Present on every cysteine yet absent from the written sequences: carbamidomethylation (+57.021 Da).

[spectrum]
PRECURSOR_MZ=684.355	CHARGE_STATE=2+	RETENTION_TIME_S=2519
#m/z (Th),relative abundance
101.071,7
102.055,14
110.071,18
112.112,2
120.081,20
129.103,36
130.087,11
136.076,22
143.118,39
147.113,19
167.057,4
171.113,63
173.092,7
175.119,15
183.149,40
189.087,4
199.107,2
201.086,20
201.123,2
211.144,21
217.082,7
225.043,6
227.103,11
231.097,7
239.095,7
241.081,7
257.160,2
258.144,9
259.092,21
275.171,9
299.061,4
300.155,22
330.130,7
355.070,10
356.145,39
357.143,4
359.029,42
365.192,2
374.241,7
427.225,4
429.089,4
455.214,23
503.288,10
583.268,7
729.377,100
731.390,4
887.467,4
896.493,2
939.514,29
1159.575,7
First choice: VAEEPIPEEVQK - near certain
Modified residues: none
Molecular formula: C60H98N14O22
Cleavages seen: 7 of 11
Observed mass: 1366.695 Da
Order not fixed by the main ion series: V1-A2, P5-I6, P7-E9
Labelled peaks: y(6) at 729.377 | b(2) at 171.113 | int. PI-CO at 183.149 | int. EEP at 356.145 | a(2) at 143.118 | y(1)-H2O at 129.103 | y(8) at 939.514 | int. PEEV at 455.214 | b(3) at 300.155 | int. EE at 259.092 | int. PI at 211.144 | int. AE at 201.086 | y(1) at 147.113 | E immonium at 102.055 | int. EP at 227.103 | y(1)-NH3 at 130.087 | y(2) at 275.171 | y(2)-NH3 at 258.144 | int. EE-H2O at 241.081 | y(3) at 374.241 | int. PEEVQ at 583.268 | int. AEE at 330.130 | int. EE-CO at 231.097 | Q immonium at 101.071 | int. AE-CO at 173.092 | y(2)-H2O at 257.160 | y(6)++ at 365.192 | int. EP-CO at 199.107

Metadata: organism=Arabidopsis thaliana. Experimental condition: strain: Col-0; material: roots; treatment: naphthyl acetic acid; dose: 5 µM; time: 3 days after treatment (17 days growth); medium: 0.3x Murashige and Skoog, 1% sucrose, liquid; extract: anti-GFP co-immunoprecipitation of crosslinked microsomes. Enzyme used for proteolysis: trypsin. The spectra were recorded on Q Exactive.